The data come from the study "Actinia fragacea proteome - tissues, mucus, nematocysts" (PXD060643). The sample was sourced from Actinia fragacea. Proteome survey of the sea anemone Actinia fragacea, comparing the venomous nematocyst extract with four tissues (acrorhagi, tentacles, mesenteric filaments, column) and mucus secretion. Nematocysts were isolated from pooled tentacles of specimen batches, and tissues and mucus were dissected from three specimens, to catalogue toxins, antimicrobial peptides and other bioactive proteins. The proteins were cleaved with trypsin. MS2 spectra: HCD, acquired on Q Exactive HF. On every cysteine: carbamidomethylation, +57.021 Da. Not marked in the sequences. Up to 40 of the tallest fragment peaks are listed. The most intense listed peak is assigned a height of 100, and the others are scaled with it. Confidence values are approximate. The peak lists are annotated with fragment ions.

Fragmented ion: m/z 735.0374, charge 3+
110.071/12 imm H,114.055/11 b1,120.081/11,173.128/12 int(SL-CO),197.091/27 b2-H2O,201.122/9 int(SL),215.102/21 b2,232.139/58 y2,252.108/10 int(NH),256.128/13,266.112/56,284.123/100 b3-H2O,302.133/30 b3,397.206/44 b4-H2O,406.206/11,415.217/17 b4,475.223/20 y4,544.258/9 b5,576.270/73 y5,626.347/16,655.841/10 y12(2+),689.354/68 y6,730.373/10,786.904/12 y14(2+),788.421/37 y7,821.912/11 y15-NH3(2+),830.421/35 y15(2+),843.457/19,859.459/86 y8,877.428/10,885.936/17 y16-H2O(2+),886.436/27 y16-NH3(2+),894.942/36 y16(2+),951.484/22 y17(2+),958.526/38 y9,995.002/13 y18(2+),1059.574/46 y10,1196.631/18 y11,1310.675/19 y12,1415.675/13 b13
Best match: [Acetyl]-ATSLESYVNHTVAVITQDGR (prob. 99%)
Modified residues: acetylation on the N-terminus
Molecular formula: C94H151N27O34
Precursor error: -0.6 ppm
Explained intensity: 87%
Precursor neutral mass: 2202.090 Da